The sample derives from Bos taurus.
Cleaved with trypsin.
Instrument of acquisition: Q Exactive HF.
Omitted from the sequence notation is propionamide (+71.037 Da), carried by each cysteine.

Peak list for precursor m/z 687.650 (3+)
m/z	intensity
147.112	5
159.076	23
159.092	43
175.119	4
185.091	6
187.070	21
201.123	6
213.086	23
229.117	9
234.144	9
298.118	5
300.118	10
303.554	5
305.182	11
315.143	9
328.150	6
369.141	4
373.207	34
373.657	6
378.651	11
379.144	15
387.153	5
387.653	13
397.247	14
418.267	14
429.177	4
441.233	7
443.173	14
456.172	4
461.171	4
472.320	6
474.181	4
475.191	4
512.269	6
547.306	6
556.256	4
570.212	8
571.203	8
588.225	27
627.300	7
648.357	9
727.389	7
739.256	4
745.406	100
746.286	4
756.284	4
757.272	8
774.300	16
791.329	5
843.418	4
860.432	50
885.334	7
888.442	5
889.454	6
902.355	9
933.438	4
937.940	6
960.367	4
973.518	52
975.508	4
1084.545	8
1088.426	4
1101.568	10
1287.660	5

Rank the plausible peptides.
GEPDSSSNWQLDPTELASK [0.99]

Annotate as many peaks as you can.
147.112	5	y1+
159.076	23	a2+
159.092	43	imm(W)
175.119	4	?
185.091	6	int PD-CO
187.070	21	b2+
201.123	6	y4-NH3++
213.086	23	int PD
229.117	9	int LD
234.144	9	y2+
298.118	5	?
300.118	10	int PDS
303.554	5	?
305.182	11	y3+
315.143	9	int WQ
328.150	6	int PTE
369.141	4	?
373.207	34	y7++
373.657	6	?
378.651	11	?
379.144	15	?
387.153	5	int PDSS
387.653	13	?
397.247	14	?
418.267	14	y4+
429.177	4	?
441.233	7	int PTEL
443.173	14	int DPTE
456.172	4	?
461.171	4	?
472.320	6	?
474.181	4	int PDSSS
475.191	4	int SSNW
512.269	6	int PTELA
547.306	6	y5+
556.256	4	?
570.212	8	?
571.203	8	?
588.225	27	int PDSSSN
627.300	7	?
648.357	9	y6+
727.389	7	y7-H2O+
739.256	4	?
745.406	100	y7+
746.286	4	?
756.284	4	b8-H2O+
757.272	8	b8-NH3+
774.300	16	?
791.329	5	?
843.418	4	y8-NH3+
860.432	50	y8+
885.334	7	?
888.442	5	?
889.454	6	?
902.355	9	?
933.438	4	?
937.940	6	y17++
960.367	4	b9+
973.518	52	y9+
975.508	4	?
1084.545	8	y10-NH3+
1088.426	4	b10+
1101.568	10	y10+
1287.660	5	y11+

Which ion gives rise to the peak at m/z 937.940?
m/z 937.940 is labelled y17++, which refers to the last 17 residues (PDSSSNWQLDPTELASK), charge 2+.

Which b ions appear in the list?
b2, b9 and b10.

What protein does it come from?
Kynurenine aminotransferase 1 (KYAT1, A0AAA9TKC4), residues 167 to 185; number of other genes with the same peptide: 1.

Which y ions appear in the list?
y1, y2, y3, y4, y5, y6, y7, y8, y9, y10, y11 and y17.